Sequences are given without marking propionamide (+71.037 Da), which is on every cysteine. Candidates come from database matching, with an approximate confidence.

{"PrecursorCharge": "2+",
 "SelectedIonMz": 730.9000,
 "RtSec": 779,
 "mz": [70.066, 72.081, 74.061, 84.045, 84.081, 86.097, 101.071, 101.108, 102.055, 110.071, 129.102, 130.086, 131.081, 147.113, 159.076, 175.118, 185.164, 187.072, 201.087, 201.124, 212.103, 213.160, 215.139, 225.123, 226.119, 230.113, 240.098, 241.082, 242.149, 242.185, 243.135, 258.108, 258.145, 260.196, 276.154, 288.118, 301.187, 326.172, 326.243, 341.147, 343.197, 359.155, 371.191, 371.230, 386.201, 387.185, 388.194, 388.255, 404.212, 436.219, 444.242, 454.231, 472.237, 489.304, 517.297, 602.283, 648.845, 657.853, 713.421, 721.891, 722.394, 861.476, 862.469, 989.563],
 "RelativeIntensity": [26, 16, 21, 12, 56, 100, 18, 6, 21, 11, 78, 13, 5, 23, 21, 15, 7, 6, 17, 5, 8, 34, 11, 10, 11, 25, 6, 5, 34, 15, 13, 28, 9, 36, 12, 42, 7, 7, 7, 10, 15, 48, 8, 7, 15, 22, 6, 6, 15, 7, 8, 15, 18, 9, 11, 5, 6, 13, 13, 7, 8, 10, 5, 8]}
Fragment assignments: {"147.113": "y1", "260.196": "y2", "861.476": "y7", "989.563": "y8", "159.076": "b2", "288.118": "b3", "359.155": "b4", "472.237": "b5", "657.853": "b12^2", "129.102": "y1-H2O", "130.086": "y1-NH3", "242.185": "y2-H2O", "341.147": "b4-H2O", "454.231": "b5-H2O", "648.845": "b12-H2O^2", "74.061": "a1", "131.081": "a2", "444.242": "a5", "721.891": "precursor-H2O^2", "722.394": "precursor-NH3^2", "240.098": "int(GEA-H2O)", "258.108": "int(GEA)", "371.191": "int(GEAL)", "84.045": "imm(E-H2O)", "84.081": "imm(K-NH3)", "86.097": "imm(L/I)", "101.108": "imm(K)", "102.055": "imm(E)"}
Interpretation: TGEALKTEENKIK
Chance of being right: 99%
Other candidates: nothing close
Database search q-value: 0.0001; Observed mass: 1459.785 Da

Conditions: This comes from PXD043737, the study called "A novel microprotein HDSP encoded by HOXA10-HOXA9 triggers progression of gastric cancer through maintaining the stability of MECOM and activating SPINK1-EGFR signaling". The sample comes from Homo sapiens. The protease here was trypsin. Mass spectrometer Q Exactive HF, fragmentation HCD.